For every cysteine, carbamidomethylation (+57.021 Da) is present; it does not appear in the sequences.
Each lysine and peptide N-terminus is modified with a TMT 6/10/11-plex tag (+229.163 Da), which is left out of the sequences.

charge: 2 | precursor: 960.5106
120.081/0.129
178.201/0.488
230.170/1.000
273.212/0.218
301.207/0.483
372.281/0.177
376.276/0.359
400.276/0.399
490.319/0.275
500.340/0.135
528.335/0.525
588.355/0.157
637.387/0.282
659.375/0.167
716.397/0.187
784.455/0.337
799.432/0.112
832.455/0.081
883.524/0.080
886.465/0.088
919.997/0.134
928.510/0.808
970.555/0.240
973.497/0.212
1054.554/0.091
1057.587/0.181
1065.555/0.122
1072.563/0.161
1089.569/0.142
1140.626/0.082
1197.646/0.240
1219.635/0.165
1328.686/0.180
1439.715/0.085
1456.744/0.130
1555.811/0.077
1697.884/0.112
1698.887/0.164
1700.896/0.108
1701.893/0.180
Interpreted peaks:
376.276 y1 +K
490.319 y2 +N
637.387 y3 +F
784.455 y4 +F
883.524 y5 +V
970.555 y6 +S
1057.587 y7 +S
301.207 b1 +A
400.276 b2 +V
528.335 b3 +Q
659.375 b4 +M
716.397 b5 +G
1140.626 y8-CH4SO
1197.646 y9-CH4SO
1328.686 y10-CH4SO
1456.744 y11-CH4SO
1555.811 y12-CH4SO
799.432 b6-CH4SO
886.465 b7-CH4SO
973.497 b8-CH4SO
1072.563 b9-CH4SO
1219.635 b10-CH4SO
273.212 a1
372.281 a2
500.340 a3
928.510 prec-CH4SO^2+
120.081 imm(F)
230.170 whole tag
Candidate: AVQMGM[Oxidation]SSVFFNK
Probability correct: 99%
Mods: oxidation on M6 | Chemical formula: C80[13C]8H140N18[15N]2O23S2 | Theoretical neutral mass: 1919.0051 Da | Mass error: +0.8 ppm | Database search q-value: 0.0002 | Measured neutral mass: 1919.007 Da | Order taken from the database: none

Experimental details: The sample analysed here came from Mus musculus. Conditions of this sample: run type: fraction series; material: liver; genotype: Hlcs floxed; time: 24 h fasted; tmt mix: eGFP-injected control and iCre-injected Hlcs liver knockout; fraction: 11. Protease for the digest: trypsin. Setup: Orbitrap Fusion Lumos, HCD.